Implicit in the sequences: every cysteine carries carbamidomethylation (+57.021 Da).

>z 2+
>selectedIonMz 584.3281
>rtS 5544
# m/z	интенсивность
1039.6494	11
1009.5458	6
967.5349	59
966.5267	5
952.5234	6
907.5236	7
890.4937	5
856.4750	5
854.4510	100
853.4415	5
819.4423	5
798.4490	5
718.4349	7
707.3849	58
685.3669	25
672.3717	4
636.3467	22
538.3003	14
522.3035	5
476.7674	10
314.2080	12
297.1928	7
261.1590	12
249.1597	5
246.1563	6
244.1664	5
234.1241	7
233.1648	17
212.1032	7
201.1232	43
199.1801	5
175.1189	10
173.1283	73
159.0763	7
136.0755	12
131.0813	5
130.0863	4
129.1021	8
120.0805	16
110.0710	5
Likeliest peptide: SIIFANYIAR
Probability: 0.99
Formula: C55H86N14O14
Precursor error: -2.7 ppm
Explained intensity: 71%
Cleavages seen: 7 of 9
Residues whose order the peaks leave open: S1-I2, Y7-I8
Peaks accounted for:
y1 175.1189
y2 246.1563
y4 522.3035
y5 636.3467
y6 707.3849
y7 854.4510
y8 967.5349
b2 201.1232
b3 314.2080
a2 173.1283
IF-CO internal 233.1648
IF internal 261.1590
imm F 120.0805
imm Y 136.0755

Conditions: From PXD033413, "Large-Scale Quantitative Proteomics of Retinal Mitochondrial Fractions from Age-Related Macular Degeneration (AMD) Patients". organism=Homo sapiens. Experimental condition: material: retinal pigment epithelium, organelle-enriched fraction; clinical group: early AMD (Minnesota Grading System stage 2). Proteins were cut into peptides with trypsin. Which instrument? Orbitrap Fusion Lumos.